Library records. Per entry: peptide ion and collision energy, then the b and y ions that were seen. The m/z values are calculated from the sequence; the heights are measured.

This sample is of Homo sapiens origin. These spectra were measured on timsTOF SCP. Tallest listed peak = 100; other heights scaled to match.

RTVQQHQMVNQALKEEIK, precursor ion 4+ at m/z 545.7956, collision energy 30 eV
258.156 , 21 "b2"
415.753 , 40 "y7++"
439.733 , 42 "b7++"
485.283 , 7 "b4"
505.253 , 100 "b8++"
518.282 , 20 "y4"
554.788 , 36 "b9++"
611.809 , 48 "b10++"
646.377 , 30 "y5"
675.838 , 22 "b11++"
711.357 , 28 "b12++"
750.401 , 19 "b6"
759.461 , 28 "y6"
784.417 , 29 "y13++"
848.446 , 34 "y14++"
878.459 , 22 "b7"
912.475 , 21 "y15++"

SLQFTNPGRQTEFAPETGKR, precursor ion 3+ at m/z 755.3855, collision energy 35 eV
329.182 , 70 "b3"
379.711 , 89 "y7++"
476.250 , 40 "b4"
501.262 , 71 "b9++"
565.291 , 59 "b10++"
577.298 , 56 "b5"
590.326 , 34 "y5"
615.815 , 86 "b11++"
680.336 , 80 "b12++"
687.378 , 71 "y6"
710.371 , 66 "y12++"
753.870 , 95 "b13++"
758.416 , 100 "y7"
787.408 , 76 "y14++"
788.394 , 53 "b7"
844.429 , 68 "y15++"
845.415 , 76 "b8"
894.953 , 58 "y16++"
905.484 , 60 "y8"
968.487 , 14 "y17++"
1001.516 , 80 "b9"
1032.516 , 74 "y18++"
1034.526 , 30 "y9"
1135.574 , 28 "y10"

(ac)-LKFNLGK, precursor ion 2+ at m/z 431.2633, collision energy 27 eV
204.134 , 31 "y2"
317.218 , 35 "y3"
431.261 , 84 "y4"
431.265 , 100 "b3"
545.308 , 51 "b4"
658.392 , 37 "b5"
706.425 , 13 "y6"
715.414 , 28 "b6"

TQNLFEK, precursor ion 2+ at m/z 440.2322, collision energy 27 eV
230.114 , 97 "b2"
276.155 , 100 "y2"
344.156 , 52 "b3"
423.224 , 65 "y3"
457.241 , 86 "b4"
536.308 , 47 "y4"
650.351 , 75 "y5"
778.409 , 84 "y6"

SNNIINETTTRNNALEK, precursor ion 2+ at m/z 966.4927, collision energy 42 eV
429.209 , 29 "b4"
542.293 , 48 "b5"
574.320 , 100 "y5"
785.379 , 58 "b7"
844.464 , 55 "y7"

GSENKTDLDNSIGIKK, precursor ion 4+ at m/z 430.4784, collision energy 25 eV
275.208 , 44 "y2"
309.148 , 36 "b6++"
323.218 , 48 "y6++"
380.240 , 30 "y7++"
388.146 , 38 "b4"
388.292 , 41 "y3"
445.313 , 100 "y4"
480.717 , 62 "b9++"
494.295 , 43 "y9++"
558.397 , 58 "y5"
581.255 , 49 "b11++"
617.289 , 63 "b6"
645.429 , 44 "y6"
666.307 , 23 "b13++"
723.402 , 34 "y13++"
732.316 , 18 "b7"
759.472 , 31 "y7"
845.400 , 28 "b8"
960.427 , 17 "b9"

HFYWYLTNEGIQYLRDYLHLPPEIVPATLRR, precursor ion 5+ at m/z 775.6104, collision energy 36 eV
285.135 , 41 "b2"
576.348 , 98 "y10++"
624.875 , 63 "y11++"
681.417 , 100 "y12++"
713.442 , 32 "y6"
910.425 , 29 "b6"

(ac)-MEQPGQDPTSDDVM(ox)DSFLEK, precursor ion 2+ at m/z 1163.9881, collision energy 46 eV
276.155 , 59 "y2"
389.239 , 50 "y3"
431.159 , 100 "b3"
585.234 , 33 "b5"
623.340 , 33 "y5"
713.292 , 38 "b6"
828.319 , 49 "b7"

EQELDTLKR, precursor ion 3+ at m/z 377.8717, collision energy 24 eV
303.214 , 83 "y2"
373.232 , 75 "y6++"
416.298 , 53 "y3"
517.346 , 100 "y4"
632.373 , 78 "y5"
745.457 , 41 "y6"
874.499 , 81 "y7"

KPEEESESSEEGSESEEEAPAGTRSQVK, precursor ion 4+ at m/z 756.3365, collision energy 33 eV
472.270 , 59 "y9++"
507.788 , 100 "y10++"
572.309 , 84 "y11++"
613.283 , 36 "b5"
636.831 , 64 "y12++"
659.768 , 69 "b12++"
700.315 , 51 "b6"
701.352 , 61 "y13++"
744.868 , 91 "y14++"
809.389 , 67 "y15++"
829.357 , 50 "b7"
881.416 , 78 "y17++"
916.389 , 40 "b8"
943.532 , 57 "y9"
945.937 , 86 "y18++"
1010.459 , 56 "y19++"
1053.975 , 76 "y20++"
1132.464 , 36 "b10"
1405.560 , 17 "b13"

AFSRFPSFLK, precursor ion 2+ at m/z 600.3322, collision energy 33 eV
260.197 , 55 "y2"
407.265 , 51 "y3"
462.246 , 100 "b4"
494.297 , 31 "y4"
609.314 , 89 "b5"
706.367 , 42 "b6"
738.419 , 37 "y6"
793.399 , 67 "b7"
940.468 , 79 "b8"
981.552 , 62 "y8"
1053.552 , 16 "b9"

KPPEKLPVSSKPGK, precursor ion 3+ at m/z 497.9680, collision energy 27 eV
301.187 , 70 "y3"
347.218 , 100 "b6++"
395.745 , 70 "b7++"
400.237 , 60 "y8++"
429.282 , 23 "y4"
445.279 , 40 "b8++"
452.250 , 53 "b4"
456.779 , 46 "y9++"
516.314 , 47 "y5"
520.827 , 48 "y10++"
532.311 , 59 "b10++"
580.345 , 41 "b5"
596.358 , 59 "b11++"
603.346 , 71 "y6"
633.874 , 58 "y12++"
673.396 , 59 "b13++"
682.401 , 53 "y13++"
693.429 , 40 "b6"
702.414 , 42 "y7"
799.467 , 53 "y8"
912.551 , 29 "y9"
1063.615 , 11 "b10"
1169.689 , 20 "y11"

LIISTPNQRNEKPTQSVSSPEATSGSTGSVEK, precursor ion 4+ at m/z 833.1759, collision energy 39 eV
462.256 , 100 "y4"
625.299 , 61 "y13++"
764.378 , 42 "y8"
851.411 , 42 "y9"
952.458 , 27 "y10"
1023.495 , 31 "y11"
1249.591 , 22 "y13"